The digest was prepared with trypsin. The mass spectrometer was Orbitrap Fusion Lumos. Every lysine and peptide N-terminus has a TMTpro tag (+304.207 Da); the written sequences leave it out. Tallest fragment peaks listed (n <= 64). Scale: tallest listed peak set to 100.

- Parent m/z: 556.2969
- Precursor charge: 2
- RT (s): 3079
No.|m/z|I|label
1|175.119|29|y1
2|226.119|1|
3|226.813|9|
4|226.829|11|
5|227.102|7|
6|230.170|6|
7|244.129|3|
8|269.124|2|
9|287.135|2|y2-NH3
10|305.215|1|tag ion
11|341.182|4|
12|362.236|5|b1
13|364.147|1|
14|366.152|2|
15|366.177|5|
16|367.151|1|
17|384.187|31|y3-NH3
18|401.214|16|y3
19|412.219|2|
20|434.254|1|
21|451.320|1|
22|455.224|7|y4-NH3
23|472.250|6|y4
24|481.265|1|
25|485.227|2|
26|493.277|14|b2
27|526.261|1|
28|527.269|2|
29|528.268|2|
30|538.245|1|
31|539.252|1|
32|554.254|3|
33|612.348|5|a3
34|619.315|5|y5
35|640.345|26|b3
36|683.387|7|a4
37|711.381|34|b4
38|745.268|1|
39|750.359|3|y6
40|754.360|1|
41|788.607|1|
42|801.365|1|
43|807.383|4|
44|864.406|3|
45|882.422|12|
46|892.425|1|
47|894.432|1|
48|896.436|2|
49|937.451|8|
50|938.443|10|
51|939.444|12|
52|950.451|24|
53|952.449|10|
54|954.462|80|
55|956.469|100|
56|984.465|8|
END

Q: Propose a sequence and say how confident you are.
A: GMFAPER
How sure: 99%

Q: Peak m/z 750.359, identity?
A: m/z 750.359: y6, the last 6 residues (MFAPER), charge 1+.

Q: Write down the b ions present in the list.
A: b1, b2, b3 and b4.

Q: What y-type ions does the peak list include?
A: y1, y3, y4, y5 and y6.

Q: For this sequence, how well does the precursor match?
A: That is an error of -2.2 ppm, since the calculated m/z is 556.2981.